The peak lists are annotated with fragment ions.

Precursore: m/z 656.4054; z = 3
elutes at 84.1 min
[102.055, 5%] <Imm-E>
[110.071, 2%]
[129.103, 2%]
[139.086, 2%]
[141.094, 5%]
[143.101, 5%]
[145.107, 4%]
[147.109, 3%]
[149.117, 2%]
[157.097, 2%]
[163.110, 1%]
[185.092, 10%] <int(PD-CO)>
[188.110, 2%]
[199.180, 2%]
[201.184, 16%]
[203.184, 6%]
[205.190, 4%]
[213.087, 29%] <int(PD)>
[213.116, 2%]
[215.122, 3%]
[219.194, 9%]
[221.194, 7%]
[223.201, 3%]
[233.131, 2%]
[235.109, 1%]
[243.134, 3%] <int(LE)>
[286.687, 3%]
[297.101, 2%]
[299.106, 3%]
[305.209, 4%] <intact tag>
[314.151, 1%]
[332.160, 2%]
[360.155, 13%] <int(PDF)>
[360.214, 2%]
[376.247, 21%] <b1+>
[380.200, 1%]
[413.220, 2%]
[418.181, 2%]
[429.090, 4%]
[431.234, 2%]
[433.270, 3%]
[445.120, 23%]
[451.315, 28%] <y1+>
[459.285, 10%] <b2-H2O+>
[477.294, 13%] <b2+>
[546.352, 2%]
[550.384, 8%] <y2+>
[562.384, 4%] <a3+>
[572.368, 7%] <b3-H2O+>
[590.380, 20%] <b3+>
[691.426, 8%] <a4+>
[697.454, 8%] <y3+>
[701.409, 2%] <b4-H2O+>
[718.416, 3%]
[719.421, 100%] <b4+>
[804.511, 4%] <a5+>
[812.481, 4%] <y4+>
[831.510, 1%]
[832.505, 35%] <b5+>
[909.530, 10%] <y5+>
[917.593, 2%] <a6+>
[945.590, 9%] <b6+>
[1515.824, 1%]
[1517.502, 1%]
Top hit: [iTRAQ8plex]-ATLEILIPDFVK[iTRAQ8plex]
Match confidence: very strong, 99%
Molecular formula: C79[13C]14H155N19[15N]2O24 | Monoisotopic mass: 1966.1964 Da | Cleavages seen: 11 of 11 | Neutral mass: 1966.194 Da | Order not shown by the fragments: none

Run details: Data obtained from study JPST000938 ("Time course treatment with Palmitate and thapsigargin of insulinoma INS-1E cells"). The sample originates from Rattus rattus. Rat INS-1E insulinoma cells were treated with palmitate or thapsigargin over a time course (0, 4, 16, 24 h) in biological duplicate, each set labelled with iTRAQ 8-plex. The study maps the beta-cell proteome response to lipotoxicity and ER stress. Sample details: material: INS-1E insulinoma cells; strain: INS-1E. Proteins were cut into peptides with trypsin. Setup: LTQ Orbitrap Velos, HCD.